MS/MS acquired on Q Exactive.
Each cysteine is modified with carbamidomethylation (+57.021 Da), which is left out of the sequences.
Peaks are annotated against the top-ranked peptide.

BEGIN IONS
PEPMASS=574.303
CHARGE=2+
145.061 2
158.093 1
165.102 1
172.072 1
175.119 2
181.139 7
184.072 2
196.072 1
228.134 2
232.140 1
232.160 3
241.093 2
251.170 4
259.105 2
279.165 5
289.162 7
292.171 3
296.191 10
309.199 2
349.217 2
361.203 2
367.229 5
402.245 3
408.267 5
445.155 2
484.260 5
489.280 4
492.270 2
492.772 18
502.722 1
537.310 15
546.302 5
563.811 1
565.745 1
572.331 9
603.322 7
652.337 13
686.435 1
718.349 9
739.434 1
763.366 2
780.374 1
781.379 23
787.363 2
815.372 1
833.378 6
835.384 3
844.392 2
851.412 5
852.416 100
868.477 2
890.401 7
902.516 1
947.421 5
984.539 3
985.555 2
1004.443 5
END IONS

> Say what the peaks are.
181.139 (y1+) | 228.134 (internal-VQ) | 279.165 (b2-NH3+) | 292.171 (y2-NH3+) | 296.191 (b2+) | 309.199 (y2+) | 349.217 (b3-H2O+) | 367.229 (b3+) | 408.267 (y3+) | 445.155 (internal-AEDE) | 484.260 (y8-NH3++) | 492.772 (y8++) | 537.310 (y4+) | 652.337 (y5+) | 763.366 (y6-H2O+) | 781.379 (y6+) | 835.384 (y7-NH3+) | 852.416 (y7+) | 984.539 (y8+) | 985.555 (y8+ isotope)

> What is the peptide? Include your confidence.
YK[Label:2H(4)]AEDEVQR[Label:13C(6)]
Probability correct: 99%